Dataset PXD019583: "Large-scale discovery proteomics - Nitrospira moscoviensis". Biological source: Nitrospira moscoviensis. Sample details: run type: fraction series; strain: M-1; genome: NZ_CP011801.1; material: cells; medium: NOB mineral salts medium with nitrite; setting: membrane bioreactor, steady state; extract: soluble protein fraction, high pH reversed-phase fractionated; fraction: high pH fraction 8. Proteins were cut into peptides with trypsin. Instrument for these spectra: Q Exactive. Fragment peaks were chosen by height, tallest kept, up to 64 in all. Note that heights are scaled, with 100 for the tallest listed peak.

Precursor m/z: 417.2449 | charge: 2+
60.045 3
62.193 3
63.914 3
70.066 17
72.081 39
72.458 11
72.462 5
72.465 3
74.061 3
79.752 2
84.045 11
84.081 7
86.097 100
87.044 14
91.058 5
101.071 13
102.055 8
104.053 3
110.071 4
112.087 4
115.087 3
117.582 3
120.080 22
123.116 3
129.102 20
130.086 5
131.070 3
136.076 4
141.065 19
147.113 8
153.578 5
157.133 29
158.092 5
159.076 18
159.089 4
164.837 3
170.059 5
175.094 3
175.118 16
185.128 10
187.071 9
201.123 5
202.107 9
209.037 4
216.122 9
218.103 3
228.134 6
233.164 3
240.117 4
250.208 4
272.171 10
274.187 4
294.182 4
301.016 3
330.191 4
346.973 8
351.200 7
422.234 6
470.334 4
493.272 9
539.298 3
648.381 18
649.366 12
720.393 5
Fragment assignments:
- 72.08: immonium V
- 84.08: immonium K-NH3
- 86.10: immonium L/I
- 120.08: immonium F
- 129.10: y(1)-H2O+
- 130.09: y(1)-NH3+
- 147.11: y(1)+
- 157.13: a(2)+
- 185.13: b(2)+
- 228.13: internal AGV
- 294.18: y(2)+
- 351.20: y(3)+
- 422.23: y(4)+
- 493.27: y(5)+
- 649.37: y(7)+
- 720.39: y(8)+
Best hit: LAGVAAGFK - secure
Backbone bonds with an ion: 7 of 8; Protein match: DUF948 domain-containing protein (NITMOv2_3431, A0A0K2GFT8); Organism: Nitrospira moscoviensis; Residues the ladder does not order: G3-V4